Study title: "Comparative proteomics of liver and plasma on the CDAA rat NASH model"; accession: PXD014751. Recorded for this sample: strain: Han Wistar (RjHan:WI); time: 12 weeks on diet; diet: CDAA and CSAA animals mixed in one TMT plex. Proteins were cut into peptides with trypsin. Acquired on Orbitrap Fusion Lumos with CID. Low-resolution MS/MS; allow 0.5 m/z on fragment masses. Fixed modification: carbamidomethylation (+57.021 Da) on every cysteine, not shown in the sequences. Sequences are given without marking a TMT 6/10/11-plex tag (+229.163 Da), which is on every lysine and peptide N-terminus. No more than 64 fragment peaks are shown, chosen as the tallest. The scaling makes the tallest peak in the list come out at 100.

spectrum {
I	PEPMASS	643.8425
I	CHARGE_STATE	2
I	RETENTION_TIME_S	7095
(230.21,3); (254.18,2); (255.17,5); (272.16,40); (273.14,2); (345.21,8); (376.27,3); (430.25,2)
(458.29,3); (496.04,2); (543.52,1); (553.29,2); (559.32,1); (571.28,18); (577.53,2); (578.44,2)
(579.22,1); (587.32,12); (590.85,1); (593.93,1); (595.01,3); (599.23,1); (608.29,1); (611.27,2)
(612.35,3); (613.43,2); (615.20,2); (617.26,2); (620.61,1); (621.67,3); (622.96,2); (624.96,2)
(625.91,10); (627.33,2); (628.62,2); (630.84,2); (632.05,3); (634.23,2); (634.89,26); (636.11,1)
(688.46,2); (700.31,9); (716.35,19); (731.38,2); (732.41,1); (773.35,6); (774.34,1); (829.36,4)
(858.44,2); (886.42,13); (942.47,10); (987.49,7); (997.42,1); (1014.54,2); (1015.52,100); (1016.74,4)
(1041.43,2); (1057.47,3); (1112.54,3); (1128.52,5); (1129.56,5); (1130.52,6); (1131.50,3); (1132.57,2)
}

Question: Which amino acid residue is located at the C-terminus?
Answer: Arginine [R].

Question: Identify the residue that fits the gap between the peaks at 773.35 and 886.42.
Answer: The observed gap, 113.07, agrees with the residue mass of leucine or isoleucine (L/I), 113.08.

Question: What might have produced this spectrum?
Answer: DLEEGLEPR, almost certain, 99%

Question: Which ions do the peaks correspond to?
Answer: 272.16 -> y2, 571.28 -> y5, 700.31 -> y6, 829.36 -> y7, 942.47 -> y8, 345.21 -> b1, 458.29 -> b2, 587.32 -> b3, 716.35 -> b4, 773.35 -> b5, 886.42 -> b6, 1015.52 -> b7, 1112.54 -> b8, 254.18 -> y2-H2O, 255.17 -> y2-NH3, 553.29 -> y5-H2O, 858.44 -> a6, 987.49 -> a7, 634.89 -> precursor-H2O++, 774.34 -> b5 iso1

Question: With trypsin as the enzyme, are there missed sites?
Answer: No, none.